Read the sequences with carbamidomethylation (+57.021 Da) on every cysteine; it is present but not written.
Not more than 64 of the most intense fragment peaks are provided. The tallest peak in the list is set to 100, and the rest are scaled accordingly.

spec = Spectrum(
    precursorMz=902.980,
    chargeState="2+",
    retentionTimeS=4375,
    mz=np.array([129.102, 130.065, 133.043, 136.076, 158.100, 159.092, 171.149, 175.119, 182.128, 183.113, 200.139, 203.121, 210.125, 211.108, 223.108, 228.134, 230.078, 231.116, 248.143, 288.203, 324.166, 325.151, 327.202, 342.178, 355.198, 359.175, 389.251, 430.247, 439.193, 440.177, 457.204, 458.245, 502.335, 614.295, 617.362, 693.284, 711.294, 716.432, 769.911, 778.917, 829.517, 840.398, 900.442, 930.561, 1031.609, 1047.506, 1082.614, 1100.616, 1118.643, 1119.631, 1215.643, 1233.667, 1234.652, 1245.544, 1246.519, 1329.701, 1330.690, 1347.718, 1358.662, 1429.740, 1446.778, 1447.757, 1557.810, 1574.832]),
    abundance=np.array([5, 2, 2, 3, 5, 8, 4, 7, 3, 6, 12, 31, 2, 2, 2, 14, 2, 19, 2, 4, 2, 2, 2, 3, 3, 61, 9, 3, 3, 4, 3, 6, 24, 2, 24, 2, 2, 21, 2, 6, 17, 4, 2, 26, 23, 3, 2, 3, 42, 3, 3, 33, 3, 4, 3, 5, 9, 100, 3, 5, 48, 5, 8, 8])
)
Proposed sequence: MVQVNDSTTLVDLTLR
Confidence: 0.99
Elemental formula: C76H133N21O27S | Share of listed intensity explained: 84% | Backbone bonds with an ion: 14 of 15 | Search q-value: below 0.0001 | From protein: Superoxide dismutase 1 copper chaperone (SMACR_02125, A0A8S8ZUX1) | Protein's organism: Sordaria macrospora | Neutral mass: 1803.945 Da | Residues the ladder does not order: M1-V2
Ion assignments: 1347.718: y12+, 359.175: b3+, 1446.778: y13+, 1118.643: y10+, 1233.667: y11+, 203.121: a2+, 930.561: y8+, 617.362: y5+, 502.335: y4+, 1031.609: y9+, 716.432: y6+, 231.116: b2+, 829.517: y7+, 228.134: internal VQ, 200.139: internal VQ-CO, 1330.690: y12-NH3+, 389.251: y3+, 1557.810: y14-NH3+, 1574.832: y14+, 175.119: y1+, 778.917: y14-H2O++, 458.245: b4+, 1329.701: y12-H2O+, 1429.740: y13-NH3+, 288.203: y2+, 430.247: a4+, 342.178: internal QVN, 457.204: internal QVND, 230.078: internal ND, 327.202: internal VQV

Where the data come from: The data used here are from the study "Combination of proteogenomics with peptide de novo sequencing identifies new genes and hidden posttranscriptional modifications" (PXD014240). Source organism: Sordaria macrospora. Conditions of this sample: strain: R19027 (wild type); genotype: wild type; genome: PRJNA391581; material: mycelium; time: 7 days; medium: BMM liquid medium; method: trypsin digestion, pH 8. Digestion enzyme: trypsin.